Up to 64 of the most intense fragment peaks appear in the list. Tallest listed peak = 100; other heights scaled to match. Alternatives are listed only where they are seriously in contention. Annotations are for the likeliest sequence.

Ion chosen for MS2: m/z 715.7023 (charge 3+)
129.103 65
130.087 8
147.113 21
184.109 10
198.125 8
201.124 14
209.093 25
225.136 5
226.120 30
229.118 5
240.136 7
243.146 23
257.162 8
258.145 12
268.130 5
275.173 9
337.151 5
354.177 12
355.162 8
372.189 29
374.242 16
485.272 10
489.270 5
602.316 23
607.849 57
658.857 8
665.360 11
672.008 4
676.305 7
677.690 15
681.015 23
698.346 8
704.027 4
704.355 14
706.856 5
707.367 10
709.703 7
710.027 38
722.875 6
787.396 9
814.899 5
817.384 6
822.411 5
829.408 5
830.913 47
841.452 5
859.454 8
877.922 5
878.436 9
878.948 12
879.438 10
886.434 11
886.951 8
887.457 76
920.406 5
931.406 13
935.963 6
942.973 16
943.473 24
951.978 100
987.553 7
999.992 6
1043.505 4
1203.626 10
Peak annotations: {"y16++": 951.978, "y15++": 887.457, "y1-H2O": 129.103, "y10++": 607.849, "y14++": 830.913, "p-NH3+++": 710.027, "b2-NH3": 226.120, "b3": 372.189, "y16-NH3++": 943.473, "b2": 243.146, "y1": 147.113, "y3": 374.242, "y16-H2O++": 942.973, "y17+++": 677.690, "int(LS)": 201.124, "b8": 931.406, "y15-NH3++": 878.948, "y2-NH3": 258.145, "b3-H2O": 354.177, "b15++": 886.434, "y11++": 665.360, "b4": 485.272, "y13++": 787.396, "y2": 275.173, "y1-NH3": 130.087, "y2-H2O": 257.162, "b3-NH3": 355.162, "p-H2O+++": 709.703, "b16++": 935.963, "b17++": 999.992, "y12++": 722.875, "b15-NH3++": 877.922, "b2-H2O": 225.136, "y4": 489.270}
Proposed sequence: NKELSEDDLRKAQEDVQK
Certainty: 0.99
Runners-up: none
PTMs: none; Formula: C88H149N27O35; Monoisotopic mass: 2144.0709 Da; Explained intensity: 74%; Backbone bonds with an ion: 12 of 17; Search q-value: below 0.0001; From protein: Ribosome-recycling factor (frr, Q72DQ9); Protein positions: 146-163; Species: Nitratidesulfovibrio vulgaris; Precursor neutral mass: 2144.085 Da; Residues the ladder does not order: L9-E14
Probably co-isolated: DISEKENLNLEK, 2+, precursor 716.37. Ions: b2 229.118, y7 859.454, y8 987.553, b9 1043.505, y10 1203.626

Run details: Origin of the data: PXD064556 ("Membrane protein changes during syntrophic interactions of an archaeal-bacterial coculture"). Organisms in this study: Nitratidesulfovibrio vulgaris str. Hildenborough and Methanococcus maripaludis S2. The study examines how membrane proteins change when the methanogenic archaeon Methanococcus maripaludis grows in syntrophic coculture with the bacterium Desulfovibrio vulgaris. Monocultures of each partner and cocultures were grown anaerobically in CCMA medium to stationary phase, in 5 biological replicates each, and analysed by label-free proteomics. Experimental condition: material: whole cells; medium: CCMA medium, anaerobic, 37 °C; time: stationary phase. Protease used: trypsin. Fragmentation was carried out by HCD, with Orbitrap Exploris 480 as the instrument.